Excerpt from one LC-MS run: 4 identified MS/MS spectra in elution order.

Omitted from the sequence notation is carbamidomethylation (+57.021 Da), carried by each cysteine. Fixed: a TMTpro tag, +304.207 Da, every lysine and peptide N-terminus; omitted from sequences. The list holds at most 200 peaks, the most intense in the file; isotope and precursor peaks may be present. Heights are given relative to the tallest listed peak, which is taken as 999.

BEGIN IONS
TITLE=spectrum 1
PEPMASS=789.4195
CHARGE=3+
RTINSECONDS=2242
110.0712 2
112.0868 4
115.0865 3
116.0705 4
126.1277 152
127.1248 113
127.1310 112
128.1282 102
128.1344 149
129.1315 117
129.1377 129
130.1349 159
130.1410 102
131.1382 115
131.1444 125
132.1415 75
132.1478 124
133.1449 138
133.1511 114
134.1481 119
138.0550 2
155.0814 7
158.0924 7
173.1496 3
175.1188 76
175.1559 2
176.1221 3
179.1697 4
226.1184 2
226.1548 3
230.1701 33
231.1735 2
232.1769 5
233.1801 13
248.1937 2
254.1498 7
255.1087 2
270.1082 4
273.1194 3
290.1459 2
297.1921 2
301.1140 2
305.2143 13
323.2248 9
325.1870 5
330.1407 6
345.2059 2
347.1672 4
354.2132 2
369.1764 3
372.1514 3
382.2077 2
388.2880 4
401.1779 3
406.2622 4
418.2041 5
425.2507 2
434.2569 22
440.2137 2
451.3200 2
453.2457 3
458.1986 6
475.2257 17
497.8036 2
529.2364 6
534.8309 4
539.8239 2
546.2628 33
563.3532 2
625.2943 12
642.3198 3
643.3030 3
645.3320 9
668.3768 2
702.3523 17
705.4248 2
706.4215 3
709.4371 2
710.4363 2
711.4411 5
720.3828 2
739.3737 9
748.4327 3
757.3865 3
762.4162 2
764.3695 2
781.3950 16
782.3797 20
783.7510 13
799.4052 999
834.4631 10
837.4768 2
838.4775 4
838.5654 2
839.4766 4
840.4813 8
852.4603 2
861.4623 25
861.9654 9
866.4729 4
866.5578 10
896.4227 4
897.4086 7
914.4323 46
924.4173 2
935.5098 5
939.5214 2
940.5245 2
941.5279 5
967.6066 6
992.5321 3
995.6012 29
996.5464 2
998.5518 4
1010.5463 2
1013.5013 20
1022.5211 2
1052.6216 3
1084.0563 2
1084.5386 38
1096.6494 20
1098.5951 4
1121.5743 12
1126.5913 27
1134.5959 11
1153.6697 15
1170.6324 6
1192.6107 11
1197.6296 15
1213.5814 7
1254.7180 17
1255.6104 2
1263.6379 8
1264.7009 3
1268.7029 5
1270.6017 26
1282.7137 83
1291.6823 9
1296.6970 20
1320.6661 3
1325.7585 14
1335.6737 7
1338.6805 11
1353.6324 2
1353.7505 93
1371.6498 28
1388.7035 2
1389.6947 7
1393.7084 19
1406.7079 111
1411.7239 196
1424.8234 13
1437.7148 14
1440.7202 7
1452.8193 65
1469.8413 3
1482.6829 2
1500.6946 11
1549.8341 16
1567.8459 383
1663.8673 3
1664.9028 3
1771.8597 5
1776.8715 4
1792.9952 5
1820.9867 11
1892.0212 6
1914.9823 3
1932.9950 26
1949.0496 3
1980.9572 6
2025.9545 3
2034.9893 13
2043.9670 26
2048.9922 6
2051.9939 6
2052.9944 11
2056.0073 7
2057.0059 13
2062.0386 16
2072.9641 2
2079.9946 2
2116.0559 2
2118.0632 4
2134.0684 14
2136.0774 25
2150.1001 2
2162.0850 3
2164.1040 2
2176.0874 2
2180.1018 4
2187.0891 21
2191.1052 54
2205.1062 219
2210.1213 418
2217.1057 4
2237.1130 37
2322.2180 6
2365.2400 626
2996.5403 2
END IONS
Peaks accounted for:
y9	799.41
b9	1567.85
tag reporter	130.13
tag reporter	126.13
tag reporter	128.13
tag reporter	133.14
tag reporter	129.14
tag reporter	131.14
tag reporter	132.15
tag reporter	134.15
tag reporter	129.13
tag reporter	131.14
tag reporter	133.15
tag reporter	127.12
tag reporter	127.13
tag reporter	130.14
tag reporter	128.13
b7	1353.75
b6	1282.71
y1	175.12
tag reporter	132.14
b8	1452.82
y10	914.43
y12	1084.54
y6	546.26
b3	995.60
y15	1371.65
y14	1270.60
y17	1933.00
b11²⁺	861.46
b1	434.26
y11	1013.50
b4	1096.65
y9-NH3	782.38
a6	1254.72
y8	702.35
y5	475.23
y9-H2O	781.40
b9-H2O	1549.83
b5	1153.67
a7	1325.76
p-NH3³⁺	783.75
a8	1424.82
cleaved tag	305.21
y16	1500.69
b12	1820.99
b2	866.56
y7	645.33
b11²⁺ M+1	861.97
y13	1213.58
int. PGV	254.15
int. PG	155.08
y1-NH3	158.09
y10-NH3	897.41
y6-NH3	529.24
y5-NH3	458.20
b13	1892.02
a3	967.61
y3-NH3	330.14
y4	418.20
a12	1793.00
int. PGVA	325.19
y3	347.17
a1	406.26
y10-H2O	896.42
Imm-R-NH3	112.09
int. DPG	270.11
y4-NH3	401.18
b10	1664.90
y2-NH3	273.12
int. VDPG	369.18
b14	1949.05
y17-H2O	1914.98
int. PGVAGA	453.25
y1 M+1	176.12
b6-H2O	1264.70
y16-H2O	1482.68
a2	838.57
b11-H2O²⁺	852.46
b7-H2O²⁺	668.38
int. GAGD	301.11
int. PGVAG	382.21
y15-H2O	1353.63
b15²⁺	1010.55
b4-H2O²⁺	539.82
y2	290.15
Putative peptide: EKETGEAVDPGVAGAGDR
Posterior probability: 99%
Modified residues: only the fixed ones
Formula: C87[13C]14H166N24[15N]4O36
Species: Rattus norvegicus

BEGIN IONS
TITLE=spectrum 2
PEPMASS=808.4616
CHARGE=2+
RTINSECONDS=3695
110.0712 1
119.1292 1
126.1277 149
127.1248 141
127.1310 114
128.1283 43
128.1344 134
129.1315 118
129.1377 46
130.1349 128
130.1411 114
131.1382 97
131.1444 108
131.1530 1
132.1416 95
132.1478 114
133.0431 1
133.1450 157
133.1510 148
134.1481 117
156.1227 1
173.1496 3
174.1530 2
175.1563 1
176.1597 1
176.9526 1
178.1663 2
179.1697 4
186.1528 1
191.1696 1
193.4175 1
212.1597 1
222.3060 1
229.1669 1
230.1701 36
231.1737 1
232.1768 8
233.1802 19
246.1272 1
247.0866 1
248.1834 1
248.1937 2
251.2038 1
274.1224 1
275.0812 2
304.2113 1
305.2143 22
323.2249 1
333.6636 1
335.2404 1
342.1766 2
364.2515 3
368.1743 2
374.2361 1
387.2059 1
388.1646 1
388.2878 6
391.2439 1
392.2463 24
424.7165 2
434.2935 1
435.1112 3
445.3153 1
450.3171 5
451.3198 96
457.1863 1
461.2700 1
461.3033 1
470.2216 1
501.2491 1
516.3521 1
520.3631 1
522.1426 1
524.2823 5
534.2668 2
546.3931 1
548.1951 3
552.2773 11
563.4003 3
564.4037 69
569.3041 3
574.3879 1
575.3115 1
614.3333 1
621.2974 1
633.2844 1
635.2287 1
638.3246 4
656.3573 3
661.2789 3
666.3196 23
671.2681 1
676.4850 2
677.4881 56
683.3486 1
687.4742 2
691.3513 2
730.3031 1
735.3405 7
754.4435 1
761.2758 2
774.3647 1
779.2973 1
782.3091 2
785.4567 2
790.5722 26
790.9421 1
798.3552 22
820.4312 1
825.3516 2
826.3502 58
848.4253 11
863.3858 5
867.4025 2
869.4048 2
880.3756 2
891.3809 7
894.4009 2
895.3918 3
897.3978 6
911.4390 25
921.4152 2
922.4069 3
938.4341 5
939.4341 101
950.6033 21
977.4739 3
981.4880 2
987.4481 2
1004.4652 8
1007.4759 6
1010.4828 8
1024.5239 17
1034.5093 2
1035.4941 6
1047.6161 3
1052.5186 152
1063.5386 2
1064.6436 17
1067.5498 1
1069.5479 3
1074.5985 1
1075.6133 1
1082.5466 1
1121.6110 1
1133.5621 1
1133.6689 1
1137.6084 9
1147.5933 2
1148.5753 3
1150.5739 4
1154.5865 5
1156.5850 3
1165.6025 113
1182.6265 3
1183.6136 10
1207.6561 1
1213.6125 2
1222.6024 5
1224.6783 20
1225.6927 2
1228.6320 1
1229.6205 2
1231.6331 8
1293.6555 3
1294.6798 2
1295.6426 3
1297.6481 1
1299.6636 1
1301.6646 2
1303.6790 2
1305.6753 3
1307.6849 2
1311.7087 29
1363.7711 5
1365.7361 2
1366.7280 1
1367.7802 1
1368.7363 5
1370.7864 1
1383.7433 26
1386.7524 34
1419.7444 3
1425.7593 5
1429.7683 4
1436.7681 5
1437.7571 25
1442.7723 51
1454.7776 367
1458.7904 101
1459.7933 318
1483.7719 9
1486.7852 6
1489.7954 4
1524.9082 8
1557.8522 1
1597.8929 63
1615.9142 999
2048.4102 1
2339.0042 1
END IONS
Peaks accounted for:
p	1615.91
tag reporter	133.15
b6	1052.52
tag reporter	126.13
tag reporter	133.15
tag reporter	127.12
tag reporter	128.13
tag reporter	130.13
tag reporter	129.13
tag reporter	134.15
tag reporter	132.15
tag reporter	130.14
tag reporter	127.13
b7	1165.60
tag reporter	131.14
b5	939.43
tag reporter	131.14
y1	451.32
tag reporter	132.14
y2	564.40
b4	826.35
y3	677.49
tag reporter	129.14
tag reporter	128.13
y4	790.57
a5	911.44
b1	392.25
b3	666.32
cleaved tag	305.21
a4	798.36
y5	950.60
y7	1224.68
y6	1064.64
a6	1024.52
b2	552.28
a7	1137.61
b6-NH3	1035.49
a2	524.28
a3	638.32
b7-NH3	1148.58
a1	364.25
b5-NH3	922.41
y6-NH3	1047.62
int. CNCL	548.20
int. CNC	435.11
b6-H2O	1034.51
b2-H2O	534.27
b7-H2O	1147.59
b5-H2O	921.42
int. NCLL	501.25
y1-NH3	434.29
y7-NH3	1207.66
int. NCL	388.16
Imm-C(cam)	133.04
int. CLL	387.21
y2-H2O	546.39
Putative peptide: SCNCLLLK
Posterior probability: 99%
Modified residues: only the fixed ones
Formula: C57[13C]14H124N14[15N]4O19S2

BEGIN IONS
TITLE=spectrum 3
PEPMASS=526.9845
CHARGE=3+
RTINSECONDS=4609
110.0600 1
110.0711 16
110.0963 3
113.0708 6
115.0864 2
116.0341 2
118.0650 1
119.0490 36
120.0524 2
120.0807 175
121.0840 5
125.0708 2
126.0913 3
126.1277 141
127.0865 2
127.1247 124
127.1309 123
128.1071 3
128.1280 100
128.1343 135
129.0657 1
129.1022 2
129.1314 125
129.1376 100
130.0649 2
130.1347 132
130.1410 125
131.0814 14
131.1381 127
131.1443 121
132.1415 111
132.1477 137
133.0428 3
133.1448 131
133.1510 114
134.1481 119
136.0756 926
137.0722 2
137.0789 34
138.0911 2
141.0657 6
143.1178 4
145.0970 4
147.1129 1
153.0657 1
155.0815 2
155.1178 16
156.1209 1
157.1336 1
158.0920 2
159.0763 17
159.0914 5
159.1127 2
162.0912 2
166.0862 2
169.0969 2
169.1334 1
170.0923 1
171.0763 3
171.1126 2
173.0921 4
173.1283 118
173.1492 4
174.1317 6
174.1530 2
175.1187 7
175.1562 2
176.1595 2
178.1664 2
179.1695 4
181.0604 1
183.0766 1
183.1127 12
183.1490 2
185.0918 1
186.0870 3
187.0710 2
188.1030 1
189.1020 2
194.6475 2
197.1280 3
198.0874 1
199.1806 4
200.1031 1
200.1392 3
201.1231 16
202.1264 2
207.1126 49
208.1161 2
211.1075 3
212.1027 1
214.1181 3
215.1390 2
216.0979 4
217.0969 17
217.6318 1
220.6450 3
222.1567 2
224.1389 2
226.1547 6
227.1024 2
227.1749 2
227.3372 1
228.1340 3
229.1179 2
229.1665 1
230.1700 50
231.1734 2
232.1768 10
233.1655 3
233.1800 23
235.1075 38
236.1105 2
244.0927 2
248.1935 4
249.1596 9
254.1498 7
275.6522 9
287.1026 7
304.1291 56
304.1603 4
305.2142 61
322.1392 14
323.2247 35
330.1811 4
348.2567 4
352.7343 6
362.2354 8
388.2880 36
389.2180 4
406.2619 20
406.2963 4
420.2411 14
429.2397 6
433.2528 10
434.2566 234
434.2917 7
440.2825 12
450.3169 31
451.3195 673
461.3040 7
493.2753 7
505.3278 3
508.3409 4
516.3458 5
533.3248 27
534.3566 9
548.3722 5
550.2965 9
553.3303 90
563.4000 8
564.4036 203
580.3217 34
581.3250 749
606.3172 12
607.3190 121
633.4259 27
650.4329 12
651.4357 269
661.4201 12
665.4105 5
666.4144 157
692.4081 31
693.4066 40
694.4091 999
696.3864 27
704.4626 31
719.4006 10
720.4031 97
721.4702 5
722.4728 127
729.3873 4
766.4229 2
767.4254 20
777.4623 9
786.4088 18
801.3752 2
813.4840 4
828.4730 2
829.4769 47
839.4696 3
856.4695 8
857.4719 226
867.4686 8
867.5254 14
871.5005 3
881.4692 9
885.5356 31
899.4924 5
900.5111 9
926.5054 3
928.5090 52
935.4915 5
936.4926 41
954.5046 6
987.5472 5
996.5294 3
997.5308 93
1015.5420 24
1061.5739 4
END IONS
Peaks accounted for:
b3	694.41
Imm-Y	136.08
b2	581.33
y1	451.32
y3	651.44
b1	434.26
b4	857.47
y2	564.40
Imm-F	120.08
a3	666.41
tag reporter	126.13
tag reporter	132.15
tag reporter	128.13
tag reporter	130.13
tag reporter	133.14
tag reporter	131.14
y4	722.47
tag reporter	129.13
tag reporter	130.14
tag reporter	127.12
tag reporter	127.13
tag reporter	131.14
tag reporter	134.15
int. SL-CO	173.13
tag reporter	133.15
tag reporter	132.14
tag reporter	128.13
tag reporter	129.14
b6-H2O	997.53
a2	553.33
cleaved tag	305.21
int. YAS-H2O	304.13
b5	928.51
int. YA-CO	207.11
a4	829.48
int. YA	235.11
Imm-Y M+1	137.08
y4-H2O	704.46
y5	885.54
y3-H2O	633.43
b6	1015.54
a1	406.26
int. AS	159.08
int. SL	201.12
y5-H2O	867.53
int. AS-CO	131.08
int. YAS	322.14
int. SL-H2O	183.11
a5	900.51
y1-NH3	434.29
int. AS-H2O	141.07
y4-H2O²⁺	352.73
int. SL-CO M+1	174.13
Imm-F M+1	121.08
a6	987.55
b4-H2O	839.47
int. YA M+1	236.11
int. YA-CO M+1	208.12
int. SL M+1	202.13
Putative peptide: EFIYASLK
Posterior probability: 99%
Modified residues: only the fixed ones
Formula: C63[13C]14H121N11[15N]4O19
Species: Rattus norvegicus

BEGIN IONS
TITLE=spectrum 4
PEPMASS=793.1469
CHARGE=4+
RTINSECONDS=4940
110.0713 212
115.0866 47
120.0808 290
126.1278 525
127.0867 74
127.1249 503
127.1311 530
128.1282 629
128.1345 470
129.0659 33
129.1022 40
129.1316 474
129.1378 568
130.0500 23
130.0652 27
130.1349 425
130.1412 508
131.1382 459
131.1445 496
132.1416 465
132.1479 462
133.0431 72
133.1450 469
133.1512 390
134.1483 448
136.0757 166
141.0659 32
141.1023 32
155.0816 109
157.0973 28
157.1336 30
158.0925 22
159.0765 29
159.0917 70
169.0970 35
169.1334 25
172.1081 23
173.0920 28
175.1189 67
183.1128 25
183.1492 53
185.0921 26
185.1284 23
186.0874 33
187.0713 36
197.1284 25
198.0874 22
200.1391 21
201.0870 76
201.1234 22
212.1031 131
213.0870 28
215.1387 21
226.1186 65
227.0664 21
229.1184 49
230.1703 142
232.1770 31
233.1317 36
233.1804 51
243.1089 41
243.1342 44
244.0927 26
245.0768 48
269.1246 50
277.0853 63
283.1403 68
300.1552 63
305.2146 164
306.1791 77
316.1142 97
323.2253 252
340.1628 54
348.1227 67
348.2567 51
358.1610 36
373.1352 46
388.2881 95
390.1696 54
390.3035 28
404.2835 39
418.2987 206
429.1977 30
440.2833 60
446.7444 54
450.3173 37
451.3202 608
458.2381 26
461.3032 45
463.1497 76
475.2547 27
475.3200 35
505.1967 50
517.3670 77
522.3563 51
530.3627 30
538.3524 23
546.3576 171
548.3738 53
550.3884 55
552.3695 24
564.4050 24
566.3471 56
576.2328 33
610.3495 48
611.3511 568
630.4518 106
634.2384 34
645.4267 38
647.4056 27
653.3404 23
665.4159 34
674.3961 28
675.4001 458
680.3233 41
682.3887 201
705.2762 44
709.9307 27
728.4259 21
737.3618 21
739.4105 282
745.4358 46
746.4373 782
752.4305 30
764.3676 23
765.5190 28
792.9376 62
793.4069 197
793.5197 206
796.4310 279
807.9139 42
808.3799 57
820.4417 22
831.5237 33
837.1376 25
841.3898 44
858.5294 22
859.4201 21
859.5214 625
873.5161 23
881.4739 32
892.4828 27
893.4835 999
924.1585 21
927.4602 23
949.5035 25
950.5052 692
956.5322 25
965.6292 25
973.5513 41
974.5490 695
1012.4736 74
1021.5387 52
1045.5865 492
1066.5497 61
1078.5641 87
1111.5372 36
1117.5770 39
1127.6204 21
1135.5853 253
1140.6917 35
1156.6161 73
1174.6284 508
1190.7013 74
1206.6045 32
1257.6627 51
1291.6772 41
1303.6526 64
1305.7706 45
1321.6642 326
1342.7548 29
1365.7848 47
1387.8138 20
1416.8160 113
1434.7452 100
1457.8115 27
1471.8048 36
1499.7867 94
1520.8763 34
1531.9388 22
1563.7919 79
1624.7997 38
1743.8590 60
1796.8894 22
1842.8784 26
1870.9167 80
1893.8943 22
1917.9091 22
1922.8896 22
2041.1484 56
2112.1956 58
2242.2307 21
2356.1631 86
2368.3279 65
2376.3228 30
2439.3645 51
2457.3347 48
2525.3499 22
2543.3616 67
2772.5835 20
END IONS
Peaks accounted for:
y6	893.48
b4	746.44
b6	974.55
y7	950.51
tag reporter	128.13
b5	859.52
y1	451.32
tag reporter	129.14
y2	611.35
tag reporter	127.13
tag reporter	126.13
tag reporter	130.14
b8	1174.63
tag reporter	127.12
tag reporter	131.14
b7	1045.59
tag reporter	129.13
tag reporter	128.13
tag reporter	133.15
tag reporter	132.14
tag reporter	132.15
tag reporter	131.14
b3	675.40
tag reporter	134.15
tag reporter	130.13
tag reporter	133.15
b9	1321.66
y4	739.41
y5	796.43
y10	1135.59
b1	418.30
y3	682.39
b2	546.36
cleaved tag	305.21
int. GPG	212.10
int. GP	155.08
b10	1434.75
int. DAE	316.11
b11-CH4SO	1499.79
y9	1078.56
b11	1563.79
y2²⁺	306.18
int. EA	201.09
int. DAEM(+15.99)	463.15
int. GP-CO	127.09
b8-H2O	1156.62
Imm-C(cam)	133.04
int. GAGP	283.14
int. AEM(+15.99)	348.12
int. AGP	226.12
b9-H2O	1303.65
int. EM(+15.99)	277.09
int. ALD	300.16
b13-CH4SO	1743.86
int. EM(+15.99)L	390.17
y8	1021.54
b9-CH4SO	1257.66
int. GPGG	269.12
int. M(+15.99)LED	505.20
int. LD	229.12
int. ED	245.08
int. DEAG	373.14
int. LE	243.13
y12	1291.68
int. GGAG	243.11
int. GV-CO	129.10
int. LED	358.16
int. DA	187.07
int. GGA	186.09
int. AG	129.07
a5	831.52
int. EALD	429.20
int. AL-CO	157.13
int. DA-CO	159.08
a1	390.30
int. GV	157.10
int. EA-CO	173.09
a3	647.41
b6-H2O	956.53
int. AL	185.13
b15-H2O	1917.91
int. LD-CO	201.12
int. LE-CO	215.14
int. ED-H2O	227.07
b4-H2O	728.43
Putative peptide: LQEALDAEM(+15.99)LEDEAGVGGAGPGGACK
Posterior probability: 99%
Modified residues: oxidation on M9
Formula: C120[13C]14H219N31[15N]4O48S2
Species: Rattus norvegicus

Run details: Origin (species): Rattus norvegicus. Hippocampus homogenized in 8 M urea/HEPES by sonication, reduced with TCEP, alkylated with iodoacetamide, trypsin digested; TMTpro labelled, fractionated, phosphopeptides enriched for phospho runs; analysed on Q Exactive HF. The digesting enzyme was trypsin. The data come from Q Exactive HF.